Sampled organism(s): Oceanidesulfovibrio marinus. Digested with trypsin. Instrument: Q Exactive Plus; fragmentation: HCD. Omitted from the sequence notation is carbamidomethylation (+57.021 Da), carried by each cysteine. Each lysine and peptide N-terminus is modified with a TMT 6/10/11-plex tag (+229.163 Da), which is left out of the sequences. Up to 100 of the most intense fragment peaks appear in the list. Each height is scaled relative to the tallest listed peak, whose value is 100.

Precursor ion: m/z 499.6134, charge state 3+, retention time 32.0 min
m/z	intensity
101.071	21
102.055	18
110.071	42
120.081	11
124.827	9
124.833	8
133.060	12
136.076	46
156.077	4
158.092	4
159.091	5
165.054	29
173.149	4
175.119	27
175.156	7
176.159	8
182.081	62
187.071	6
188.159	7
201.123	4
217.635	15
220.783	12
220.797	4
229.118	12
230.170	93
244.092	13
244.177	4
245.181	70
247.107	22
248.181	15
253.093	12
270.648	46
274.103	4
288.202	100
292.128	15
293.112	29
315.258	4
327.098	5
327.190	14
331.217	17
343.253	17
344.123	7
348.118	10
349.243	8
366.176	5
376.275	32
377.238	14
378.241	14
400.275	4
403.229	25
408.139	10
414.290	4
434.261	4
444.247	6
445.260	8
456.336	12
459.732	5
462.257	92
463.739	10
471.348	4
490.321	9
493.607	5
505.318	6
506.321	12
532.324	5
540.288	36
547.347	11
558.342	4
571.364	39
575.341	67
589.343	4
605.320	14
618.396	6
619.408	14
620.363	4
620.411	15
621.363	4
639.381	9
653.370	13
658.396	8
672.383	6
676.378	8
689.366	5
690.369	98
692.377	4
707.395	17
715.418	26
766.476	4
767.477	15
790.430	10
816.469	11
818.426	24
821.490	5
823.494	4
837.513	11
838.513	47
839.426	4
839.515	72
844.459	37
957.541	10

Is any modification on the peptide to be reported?
No reportable modification.

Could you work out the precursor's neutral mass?
1495.818 Da, from (m/z − 1.00728) × 3.

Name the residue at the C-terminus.
R, arginine.

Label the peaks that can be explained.
| m/z | ion |
|---|---|
| 175.119 | y1 +R |
| 288.202 | y2 +I |
| 403.229 | y3 +D |
| 540.288 | y4 +H |
| 270.648 | y4 2+ |
| 653.370 | y5 +L |
| 327.190 | y5 2+ |
| 463.739 | y8 2+ +SGE |
| 343.253 | b1 +L |
| 456.336 | b2 +L |
| 571.364 | b3 +D |
| 658.396 | b4 +S |
| 715.418 | b5 +G |
| 844.459 | b6 +E |
| 957.541 | b7 +L |
| 605.320 | b9 2+ +HD |
| 158.092 | y1-NH3 |
| 315.258 | a1 |
| 816.469 | a6 |
| 493.607 | parent-H2O 3+ |
| 274.103 | internal SGE |
| 366.176 | internal LHD |
| 102.055 | imm(E) |
| 110.071 | imm(H) |
| 230.170 | cleaved tag |

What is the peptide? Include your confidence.
LLDSGELHDIR, very strong, 99%

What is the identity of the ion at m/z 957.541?
The annotation at m/z 957.541 is b7, which stands for the first 7 residues (LLDSGEL), charge 1+.

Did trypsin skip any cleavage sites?
None.

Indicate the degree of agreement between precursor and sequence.
m/z (calc) = 499.6139; error = -0.9 ppm.